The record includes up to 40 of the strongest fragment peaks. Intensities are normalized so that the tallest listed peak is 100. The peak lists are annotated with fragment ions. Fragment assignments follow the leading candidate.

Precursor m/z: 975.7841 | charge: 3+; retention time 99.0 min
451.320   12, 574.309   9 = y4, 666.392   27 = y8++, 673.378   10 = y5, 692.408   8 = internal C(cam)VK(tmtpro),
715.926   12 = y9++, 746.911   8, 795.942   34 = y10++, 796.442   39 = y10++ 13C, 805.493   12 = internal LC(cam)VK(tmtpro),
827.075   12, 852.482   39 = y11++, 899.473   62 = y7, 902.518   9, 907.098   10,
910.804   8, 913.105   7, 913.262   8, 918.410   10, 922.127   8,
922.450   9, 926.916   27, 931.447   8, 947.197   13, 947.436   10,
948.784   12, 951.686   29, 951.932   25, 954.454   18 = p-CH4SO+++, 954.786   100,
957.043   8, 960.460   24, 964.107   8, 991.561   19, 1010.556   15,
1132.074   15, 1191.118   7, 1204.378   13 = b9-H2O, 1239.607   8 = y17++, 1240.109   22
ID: (ac)-M(ox)EESEYES(ph)VLC(cam)VK(tmtpro)PEVHVYR
Estimated confidence: 40%
Next best: (ac)-M(ox)EES(ph)EYESVLC(cam)VK(tmtpro)PEVHVYR 35%; (ac)-M(ox)EESEY(ph)ESVLC(cam)VK(tmtpro)PEVHVYR 15%
Taxon: Mus musculus; Neutral mass: 2924.330 Da

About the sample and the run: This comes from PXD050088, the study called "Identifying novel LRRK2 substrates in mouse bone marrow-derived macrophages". The sample material stems from Mus musculus. The sample: material: bone marrow-derived macrophages. The sample was digested using trypsin. Setup: Orbitrap Eclipse, CID.